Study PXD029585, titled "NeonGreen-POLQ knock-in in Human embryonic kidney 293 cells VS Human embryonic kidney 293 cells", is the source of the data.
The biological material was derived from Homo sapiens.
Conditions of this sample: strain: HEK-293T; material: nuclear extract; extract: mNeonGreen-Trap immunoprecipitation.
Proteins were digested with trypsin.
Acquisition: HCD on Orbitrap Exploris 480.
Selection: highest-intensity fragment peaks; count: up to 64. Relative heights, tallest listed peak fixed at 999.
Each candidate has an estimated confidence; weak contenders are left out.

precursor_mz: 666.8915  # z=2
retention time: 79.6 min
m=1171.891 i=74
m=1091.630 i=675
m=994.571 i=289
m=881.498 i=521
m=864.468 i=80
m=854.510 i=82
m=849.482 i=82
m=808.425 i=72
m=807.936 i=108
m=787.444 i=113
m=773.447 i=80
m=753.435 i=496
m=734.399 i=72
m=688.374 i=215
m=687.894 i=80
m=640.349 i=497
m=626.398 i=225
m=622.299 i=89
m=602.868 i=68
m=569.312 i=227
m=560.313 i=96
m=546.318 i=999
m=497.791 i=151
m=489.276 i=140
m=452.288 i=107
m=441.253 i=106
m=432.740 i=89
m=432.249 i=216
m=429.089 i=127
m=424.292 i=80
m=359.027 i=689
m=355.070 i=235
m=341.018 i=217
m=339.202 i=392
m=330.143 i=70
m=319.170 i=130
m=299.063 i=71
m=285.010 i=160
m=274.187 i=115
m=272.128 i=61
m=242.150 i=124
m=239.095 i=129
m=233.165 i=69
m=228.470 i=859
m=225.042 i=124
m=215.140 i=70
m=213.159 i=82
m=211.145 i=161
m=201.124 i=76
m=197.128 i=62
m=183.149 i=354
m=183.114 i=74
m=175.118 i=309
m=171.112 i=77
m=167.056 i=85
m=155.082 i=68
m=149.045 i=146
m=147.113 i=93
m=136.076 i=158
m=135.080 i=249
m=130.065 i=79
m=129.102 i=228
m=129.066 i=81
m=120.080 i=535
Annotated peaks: 129.066 b2 | 171.112 internal GL | 175.118 y1 | 183.149 internal LP-CO | 211.145 internal LP | 242.150 b3 | 319.170 y3 | 339.202 b4 | 424.292 a5 | 432.249 y4 | 432.740 y8-NH3 2+ | 441.253 y8 2+ | 452.288 b5 | 489.276 y9-NH3 2+ | 497.791 y9 2+ | 546.318 y10 2+ | 569.312 y5 | 602.868 y11 2+ | 640.349 y6 | 753.435 y7 | 864.468 y8-NH3 | 881.498 y8 | 994.571 y9 | 1091.630 y10
Candidate sequences:
- AGLPLQLAHLGSR (prob. 99%)
Modifications: none | Explained intensity: 50% | Cleavages seen: 10 of 12 | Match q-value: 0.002 | Protein: Testis-expressed protein 10 (TEX10, Q9NXF1) | Position in protein: 553-565 | Measured neutral mass: 1331.768 Da | Cleavage: one end was not made by the enzyme | Order not fixed by the main ion series: A1-G2, G11-S12